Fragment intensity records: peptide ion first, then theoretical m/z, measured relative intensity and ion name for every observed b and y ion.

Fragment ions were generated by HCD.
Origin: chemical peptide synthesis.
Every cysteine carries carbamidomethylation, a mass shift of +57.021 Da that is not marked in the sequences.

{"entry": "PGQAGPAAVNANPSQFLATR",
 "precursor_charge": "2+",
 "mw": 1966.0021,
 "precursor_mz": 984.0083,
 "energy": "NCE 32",
 "data": [
  {"mz": 155.081, "intensity": 1255, "ann": "b_2"},
  {"mz": 175.119, "intensity": 1686, "ann": "y_1"},
  {"mz": 276.167, "intensity": 990, "ann": "y_2"},
  {"mz": 283.140, "intensity": 10000, "ann": "b_3"},
  {"mz": 347.204, "intensity": 2258, "ann": "y_3"},
  {"mz": 354.177, "intensity": 3552, "ann": "b_4"},
  {"mz": 411.199, "intensity": 2080, "ann": "b_5"},
  {"mz": 460.288, "intensity": 1026, "ann": "y_4"},
  {"mz": 508.251, "intensity": 644, "ann": "b_6"},
  {"mz": 579.289, "intensity": 1583, "ann": "b_7"},
  {"mz": 607.356, "intensity": 1344, "ann": "y_5"},
  {"mz": 650.326, "intensity": 2477, "ann": "b_8"},
  {"mz": 735.415, "intensity": 679, "ann": "y_6"},
  {"mz": 749.394, "intensity": 1963, "ann": "b_9"},
  {"mz": 778.913, "intensity": 673, "ann": "y_15 2+"},
  {"mz": 822.447, "intensity": 696, "ann": "y_7"},
  {"mz": 863.437, "intensity": 636, "ann": "b_10"},
  {"mz": 919.500, "intensity": 8228, "ann": "y_8"},
  {"mz": 934.474, "intensity": 718, "ann": "b_11"},
  {"mz": 935.482, "intensity": 623, "ann": "y_19 2+"},
  {"mz": 1033.542, "intensity": 3435, "ann": "y_9"},
  {"mz": 1048.517, "intensity": 793, "ann": "b_12"},
  {"mz": 1104.580, "intensity": 3167, "ann": "y_10"},
  {"mz": 1218.623, "intensity": 6748, "ann": "y_11"},
  {"mz": 1317.691, "intensity": 5518, "ann": "y_12"},
  {"mz": 1388.728, "intensity": 3572, "ann": "y_13"},
  {"mz": 1459.765, "intensity": 562, "ann": "y_14"},
  {"mz": 1556.818, "intensity": 4292, "ann": "y_15"},
  {"mz": 1613.839, "intensity": 3442, "ann": "y_16"},
  {"mz": 1684.877, "intensity": 1353, "ann": "y_17"}
]}

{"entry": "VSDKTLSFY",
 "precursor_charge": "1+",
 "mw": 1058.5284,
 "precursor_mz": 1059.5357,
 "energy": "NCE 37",
 "data": [
  {"mz": 182.081, "intensity": 851, "ann": "y_1"},
  {"mz": 187.108, "intensity": 3494, "ann": "b_2"},
  {"mz": 302.135, "intensity": 2120, "ann": "b_3"},
  {"mz": 329.150, "intensity": 1619, "ann": "y_2"},
  {"mz": 430.230, "intensity": 3357, "ann": "b_4"},
  {"mz": 531.277, "intensity": 10000, "ann": "b_5"},
  {"mz": 644.361, "intensity": 1154, "ann": "b_6"}
]}

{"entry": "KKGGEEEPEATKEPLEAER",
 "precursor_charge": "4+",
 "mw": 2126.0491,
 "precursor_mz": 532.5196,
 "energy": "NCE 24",
 "data": [
  {"mz": 129.102, "intensity": 665, "ann": "b_2 2+"},
  {"mz": 175.119, "intensity": 374, "ann": "y_1"},
  {"mz": 304.162, "intensity": 168, "ann": "y_2"},
  {"mz": 315.166, "intensity": 262, "ann": "b_6 2+"},
  {"mz": 357.693, "intensity": 690, "ann": "y_6 2+"},
  {"mz": 375.199, "intensity": 508, "ann": "y_3"},
  {"mz": 379.688, "intensity": 2764, "ann": "b_7 2+"},
  {"mz": 428.214, "intensity": 817, "ann": "b_8 2+"},
  {"mz": 457.237, "intensity": 10000, "ann": "y_12 3+"},
  {"mz": 486.261, "intensity": 227, "ann": "y_8 2+"},
  {"mz": 492.735, "intensity": 800, "ann": "b_9 2+"},
  {"mz": 500.251, "intensity": 209, "ann": "y_13 3+"},
  {"mz": 504.241, "intensity": 855, "ann": "y_4"},
  {"mz": 504.251, "intensity": 855, "ann": "b_14 3+"},
  {"mz": 536.785, "intensity": 492, "ann": "y_9 2+"},
  {"mz": 541.946, "intensity": 460, "ann": "b_15 3+"},
  {"mz": 572.304, "intensity": 2091, "ann": "y_10 2+"},
  {"mz": 629.325, "intensity": 279, "ann": "b_6"},
  {"mz": 636.825, "intensity": 1017, "ann": "y_11 2+"},
  {"mz": 685.352, "intensity": 6157, "ann": "y_12 2+"},
  {"mz": 714.378, "intensity": 524, "ann": "y_6"},
  {"mz": 758.368, "intensity": 3547, "ann": "b_7"}
]}

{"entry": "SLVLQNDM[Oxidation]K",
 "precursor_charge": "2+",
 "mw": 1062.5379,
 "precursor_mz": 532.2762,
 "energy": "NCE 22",
 "data": [
  {"mz": 147.113, "intensity": 288, "ann": "y_1"},
  {"mz": 201.123, "intensity": 7993, "ann": "b_2"},
  {"mz": 294.148, "intensity": 732, "ann": "y_2"},
  {"mz": 300.192, "intensity": 5957, "ann": "b_3"},
  {"mz": 326.142, "intensity": 147, "ann": "y_5 2+"},
  {"mz": 382.684, "intensity": 756, "ann": "y_6 2+"},
  {"mz": 409.175, "intensity": 385, "ann": "y_3"},
  {"mz": 413.276, "intensity": 1250, "ann": "b_4"},
  {"mz": 432.218, "intensity": 6011, "ann": "y_7 2+"},
  {"mz": 488.760, "intensity": 378, "ann": "y_8 2+"},
  {"mz": 523.218, "intensity": 1956, "ann": "y_4"},
  {"mz": 541.334, "intensity": 320, "ann": "b_5"},
  {"mz": 651.277, "intensity": 4983, "ann": "y_5"},
  {"mz": 655.377, "intensity": 123, "ann": "b_6"},
  {"mz": 764.361, "intensity": 10000, "ann": "y_6"},
  {"mz": 770.404, "intensity": 223, "ann": "b_7"},
  {"mz": 863.429, "intensity": 7578, "ann": "y_7"},
  {"mz": 917.440, "intensity": 180, "ann": "b_8"}
]}

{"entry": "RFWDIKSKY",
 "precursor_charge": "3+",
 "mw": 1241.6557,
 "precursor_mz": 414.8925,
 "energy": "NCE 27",
 "data": [
  {"mz": 182.081, "intensity": 809, "ann": "y_1"},
  {"mz": 199.108, "intensity": 38, "ann": "y_3 2+"},
  {"mz": 245.632, "intensity": 108, "ann": "b_3 2+"},
  {"mz": 263.155, "intensity": 413, "ann": "y_4 2+"},
  {"mz": 303.145, "intensity": 55, "ann": "b_4 2+"},
  {"mz": 304.177, "intensity": 316, "ann": "b_2"},
  {"mz": 310.176, "intensity": 270, "ann": "y_2"},
  {"mz": 319.697, "intensity": 6045, "ann": "y_5 2+"},
  {"mz": 377.211, "intensity": 60, "ann": "y_6 2+"},
  {"mz": 397.208, "intensity": 1606, "ann": "y_3"},
  {"mz": 467.251, "intensity": 119, "ann": "b_7 2+"},
  {"mz": 490.256, "intensity": 348, "ann": "b_3"},
  {"mz": 525.303, "intensity": 2793, "ann": "y_4"},
  {"mz": 531.298, "intensity": 775, "ann": "b_8 2+"},
  {"mz": 605.283, "intensity": 10000, "ann": "b_4"},
  {"mz": 638.387, "intensity": 171, "ann": "y_5"},
  {"mz": 718.367, "intensity": 740, "ann": "b_5"},
  {"mz": 753.414, "intensity": 142, "ann": "y_6"},
  {"mz": 846.462, "intensity": 500, "ann": "b_6"},
  {"mz": 933.494, "intensity": 119, "ann": "b_7"}
]}

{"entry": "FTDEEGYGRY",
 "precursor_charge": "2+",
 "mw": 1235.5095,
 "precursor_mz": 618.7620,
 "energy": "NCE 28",
 "data": [
  {"mz": 182.081, "intensity": 238, "ann": "y_1"},
  {"mz": 249.123, "intensity": 4417, "ann": "b_2"},
  {"mz": 338.182, "intensity": 315, "ann": "y_2"},
  {"mz": 364.150, "intensity": 1658, "ann": "b_3"},
  {"mz": 372.669, "intensity": 30, "ann": "y_6 2+"},
  {"mz": 395.204, "intensity": 2561, "ann": "y_3"},
  {"mz": 437.190, "intensity": 109, "ann": "y_7 2+"},
  {"mz": 493.193, "intensity": 1110, "ann": "b_4"},
  {"mz": 494.704, "intensity": 142, "ann": "y_8 2+"},
  {"mz": 528.225, "intensity": 460, "ann": "b_9 2+"},
  {"mz": 545.228, "intensity": 618, "ann": "y_9 2+"},
  {"mz": 558.267, "intensity": 1422, "ann": "y_4"},
  {"mz": 615.289, "intensity": 8599, "ann": "y_5"},
  {"mz": 622.235, "intensity": 523, "ann": "b_5"},
  {"mz": 679.257, "intensity": 148, "ann": "b_6"},
  {"mz": 744.331, "intensity": 4993, "ann": "y_6"},
  {"mz": 842.320, "intensity": 64, "ann": "b_7"},
  {"mz": 873.374, "intensity": 3240, "ann": "y_7"},
  {"mz": 988.401, "intensity": 10000, "ann": "y_8"},
  {"mz": 1055.443, "intensity": 116, "ann": "b_9"},
  {"mz": 1089.448, "intensity": 2913, "ann": "y_9"}
]}

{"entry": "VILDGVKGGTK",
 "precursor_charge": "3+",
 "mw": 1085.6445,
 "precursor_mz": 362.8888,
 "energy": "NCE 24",
 "data": [
  {"mz": 147.113, "intensity": 288, "ann": "y_1"},
  {"mz": 213.160, "intensity": 964, "ann": "b_2"},
  {"mz": 245.653, "intensity": 85, "ann": "y_5 2+"},
  {"mz": 248.160, "intensity": 57, "ann": "y_2"},
  {"mz": 323.698, "intensity": 1609, "ann": "y_7 2+"},
  {"mz": 362.203, "intensity": 551, "ann": "y_4"},
  {"mz": 363.231, "intensity": 306, "ann": "b_7 2+"},
  {"mz": 381.211, "intensity": 1733, "ann": "y_8 2+"},
  {"mz": 437.753, "intensity": 10000, "ann": "y_9 2+"},
  {"mz": 490.298, "intensity": 733, "ann": "y_5"},
  {"mz": 494.295, "intensity": 4380, "ann": "y_10 2+"},
  {"mz": 498.292, "intensity": 74, "ann": "b_5"},
  {"mz": 589.367, "intensity": 148, "ann": "y_6"},
  {"mz": 646.388, "intensity": 1674, "ann": "y_7"},
  {"mz": 761.415, "intensity": 3125, "ann": "y_8"},
  {"mz": 874.499, "intensity": 478, "ann": "y_9"}
]}

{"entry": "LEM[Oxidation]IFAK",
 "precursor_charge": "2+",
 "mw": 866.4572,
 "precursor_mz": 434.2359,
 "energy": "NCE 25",
 "data": [
  {"mz": 147.113, "intensity": 1362, "ann": "y_1"},
  {"mz": 218.150, "intensity": 1543, "ann": "y_2"},
  {"mz": 243.134, "intensity": 4419, "ann": "b_2"},
  {"mz": 313.173, "intensity": 259, "ann": "y_5 2+"},
  {"mz": 365.218, "intensity": 2169, "ann": "y_3"},
  {"mz": 377.694, "intensity": 550, "ann": "y_6 2+"},
  {"mz": 390.169, "intensity": 1377, "ann": "b_3"},
  {"mz": 478.302, "intensity": 2153, "ann": "y_4"},
  {"mz": 503.253, "intensity": 341, "ann": "b_4"},
  {"mz": 625.338, "intensity": 10000, "ann": "y_5"},
  {"mz": 650.322, "intensity": 217, "ann": "b_5"},
  {"mz": 721.359, "intensity": 83, "ann": "b_6"},
  {"mz": 754.380, "intensity": 8750, "ann": "y_6"}
]}

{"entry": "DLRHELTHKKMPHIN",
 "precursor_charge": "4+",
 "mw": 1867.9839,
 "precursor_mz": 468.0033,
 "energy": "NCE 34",
 "data": [
  {"mz": 133.061, "intensity": 5298, "ann": "y_1"},
  {"mz": 193.113, "intensity": 136, "ann": "b_3 2+"},
  {"mz": 229.118, "intensity": 1201, "ann": "b_2"},
  {"mz": 246.145, "intensity": 2012, "ann": "y_2"},
  {"mz": 261.643, "intensity": 1859, "ann": "b_4 2+"},
  {"mz": 306.152, "intensity": 60, "ann": "y_5 2+"},
  {"mz": 326.164, "intensity": 2734, "ann": "b_5 2+"},
  {"mz": 370.200, "intensity": 332, "ann": "y_6 2+"},
  {"mz": 377.540, "intensity": 2639, "ann": "b_9 3+"},
  {"mz": 382.706, "intensity": 1378, "ann": "b_6 2+"},
  {"mz": 383.204, "intensity": 1948, "ann": "y_3"},
  {"mz": 385.219, "intensity": 1826, "ann": "b_3"},
  {"mz": 420.239, "intensity": 1087, "ann": "b_10 3+"},
  {"mz": 433.230, "intensity": 568, "ann": "b_7 2+"},
  {"mz": 434.247, "intensity": 616, "ann": "y_7 2+"},
  {"mz": 463.919, "intensity": 607, "ann": "b_11 3+"},
  {"mz": 480.257, "intensity": 2668, "ann": "y_4"},
  {"mz": 495.598, "intensity": 271, "ann": "y_12 3+"},
  {"mz": 496.270, "intensity": 405, "ann": "b_12 3+"},
  {"mz": 501.759, "intensity": 752, "ann": "b_8 2+"},
  {"mz": 502.777, "intensity": 526, "ann": "y_8 2+"},
  {"mz": 522.278, "intensity": 2418, "ann": "b_4"},
  {"mz": 541.956, "intensity": 10000, "ann": "b_13 3+"},
  {"mz": 547.632, "intensity": 490, "ann": "y_13 3+"},
  {"mz": 553.300, "intensity": 573, "ann": "y_9 2+"},
  {"mz": 565.807, "intensity": 1569, "ann": "b_9 2+"},
  {"mz": 579.651, "intensity": 612, "ann": "b_14 3+"},
  {"mz": 585.326, "intensity": 250, "ann": "y_14 3+"},
  {"mz": 609.842, "intensity": 409, "ann": "y_10 2+"},
  {"mz": 611.297, "intensity": 733, "ann": "y_5"},
  {"mz": 629.854, "intensity": 329, "ann": "b_10 2+"},
  {"mz": 651.321, "intensity": 1261, "ann": "b_5"},
  {"mz": 674.364, "intensity": 327, "ann": "y_11 2+"},
  {"mz": 695.375, "intensity": 348, "ann": "b_11 2+"},
  {"mz": 739.392, "intensity": 829, "ann": "y_6"},
  {"mz": 743.901, "intensity": 101, "ann": "b_12 2+"},
  {"mz": 764.405, "intensity": 573, "ann": "b_6"},
  {"mz": 812.430, "intensity": 179, "ann": "b_13 2+"},
  {"mz": 865.453, "intensity": 765, "ann": "b_7"},
  {"mz": 867.487, "intensity": 315, "ann": "y_7"},
  {"mz": 1002.512, "intensity": 145, "ann": "b_8"}
]}

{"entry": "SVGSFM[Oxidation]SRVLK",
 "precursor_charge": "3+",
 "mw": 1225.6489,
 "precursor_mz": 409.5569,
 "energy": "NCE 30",
 "data": [
  {"mz": 147.113, "intensity": 5898, "ann": "y_1"},
  {"mz": 187.108, "intensity": 3992, "ann": "b_2"},
  {"mz": 244.129, "intensity": 164, "ann": "b_3"},
  {"mz": 260.197, "intensity": 2114, "ann": "y_2"},
  {"mz": 359.265, "intensity": 257, "ann": "y_3"},
  {"mz": 375.221, "intensity": 584, "ann": "y_6 2+"},
  {"mz": 448.755, "intensity": 3516, "ann": "y_7 2+"},
  {"mz": 492.271, "intensity": 1949, "ann": "y_8 2+"},
  {"mz": 515.366, "intensity": 557, "ann": "y_4"},
  {"mz": 520.781, "intensity": 10000, "ann": "y_9 2+"},
  {"mz": 570.316, "intensity": 217, "ann": "y_10 2+"},
  {"mz": 602.398, "intensity": 3682, "ann": "y_5"},
  {"mz": 749.434, "intensity": 2771, "ann": "y_6"},
  {"mz": 896.502, "intensity": 1265, "ann": "y_7"}
]}

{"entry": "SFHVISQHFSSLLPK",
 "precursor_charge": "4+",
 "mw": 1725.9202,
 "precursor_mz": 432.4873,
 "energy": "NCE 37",
 "data": [
  {"mz": 147.113, "intensity": 6196, "ann": "y_1"},
  {"mz": 235.108, "intensity": 464, "ann": "b_2"},
  {"mz": 244.166, "intensity": 10000, "ann": "y_2"},
  {"mz": 357.250, "intensity": 1342, "ann": "y_3"},
  {"mz": 372.167, "intensity": 5083, "ann": "b_3"},
  {"mz": 468.738, "intensity": 2424, "ann": "b_8 2+"},
  {"mz": 471.235, "intensity": 1937, "ann": "b_4"},
  {"mz": 542.272, "intensity": 425, "ann": "b_9 2+"},
  {"mz": 584.319, "intensity": 1453, "ann": "b_5"},
  {"mz": 799.410, "intensity": 1382, "ann": "b_7"}
]}

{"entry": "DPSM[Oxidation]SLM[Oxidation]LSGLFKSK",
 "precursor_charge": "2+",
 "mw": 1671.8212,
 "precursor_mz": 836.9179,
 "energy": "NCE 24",
 "data": [
  {"mz": 147.113, "intensity": 778, "ann": "y_1"},
  {"mz": 234.145, "intensity": 742, "ann": "y_2"},
  {"mz": 300.119, "intensity": 310, "ann": "b_3"},
  {"mz": 362.240, "intensity": 549, "ann": "y_3"},
  {"mz": 509.308, "intensity": 699, "ann": "y_4"},
  {"mz": 679.414, "intensity": 590, "ann": "y_6"},
  {"mz": 687.362, "intensity": 733, "ann": "y_12 2+"},
  {"mz": 730.878, "intensity": 1027, "ann": "y_13 2+"},
  {"mz": 763.865, "intensity": 727, "ann": "b_14 2+"},
  {"mz": 766.446, "intensity": 642, "ann": "y_7"},
  {"mz": 779.404, "intensity": 10000, "ann": "y_14 2+"},
  {"mz": 879.530, "intensity": 304, "ann": "y_8"},
  {"mz": 994.422, "intensity": 306, "ann": "b_9"},
  {"mz": 1026.565, "intensity": 501, "ann": "y_9"},
  {"mz": 1164.527, "intensity": 661, "ann": "b_11"},
  {"mz": 1226.681, "intensity": 507, "ann": "y_11"},
  {"mz": 1311.596, "intensity": 310, "ann": "b_12"}
]}

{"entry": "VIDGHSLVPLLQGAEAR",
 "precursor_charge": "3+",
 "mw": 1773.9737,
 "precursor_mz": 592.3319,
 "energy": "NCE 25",
 "data": [
  {"mz": 175.119, "intensity": 285, "ann": "y_1"},
  {"mz": 213.160, "intensity": 900, "ann": "b_2"},
  {"mz": 223.622, "intensity": 64, "ann": "y_4 2+"},
  {"mz": 246.156, "intensity": 1022, "ann": "y_2"},
  {"mz": 316.162, "intensity": 1208, "ann": "y_6 2+"},
  {"mz": 328.187, "intensity": 71, "ann": "b_3"},
  {"mz": 361.695, "intensity": 143, "ann": "b_7 2+"},
  {"mz": 372.704, "intensity": 1156, "ann": "y_7 2+"},
  {"mz": 375.199, "intensity": 567, "ann": "y_3"},
  {"mz": 411.229, "intensity": 402, "ann": "b_8 2+"},
  {"mz": 446.236, "intensity": 928, "ann": "y_4"},
  {"mz": 459.756, "intensity": 3079, "ann": "b_9 2+"},
  {"mz": 477.772, "intensity": 5078, "ann": "y_9 2+"},
  {"mz": 503.257, "intensity": 10000, "ann": "y_5"},
  {"mz": 516.298, "intensity": 1680, "ann": "b_10 2+"},
  {"mz": 522.267, "intensity": 89, "ann": "b_5"},
  {"mz": 527.306, "intensity": 241, "ann": "y_10 2+"},
  {"mz": 572.840, "intensity": 1437, "ann": "b_11 2+"},
  {"mz": 609.299, "intensity": 1335, "ann": "b_6"},
  {"mz": 631.316, "intensity": 8262, "ann": "y_6"},
  {"mz": 636.869, "intensity": 458, "ann": "b_12 2+"},
  {"mz": 665.380, "intensity": 332, "ann": "b_13 2+"},
  {"mz": 695.894, "intensity": 49, "ann": "y_13 2+"},
  {"mz": 700.898, "intensity": 85, "ann": "b_14 2+"},
  {"mz": 722.383, "intensity": 1120, "ann": "b_7"},
  {"mz": 724.404, "intensity": 118, "ann": "y_14 2+"},
  {"mz": 744.400, "intensity": 3193, "ann": "y_7"},
  {"mz": 781.918, "intensity": 1761, "ann": "y_15 2+"},
  {"mz": 821.452, "intensity": 5703, "ann": "b_8"},
  {"mz": 838.460, "intensity": 314, "ann": "y_16 2+"},
  {"mz": 857.484, "intensity": 479, "ann": "y_8"},
  {"mz": 918.504, "intensity": 177, "ann": "b_9"},
  {"mz": 954.537, "intensity": 1561, "ann": "y_9"},
  {"mz": 1031.588, "intensity": 4490, "ann": "b_10"},
  {"mz": 1053.605, "intensity": 119, "ann": "y_10"},
  {"mz": 1144.672, "intensity": 1323, "ann": "b_11"}
]}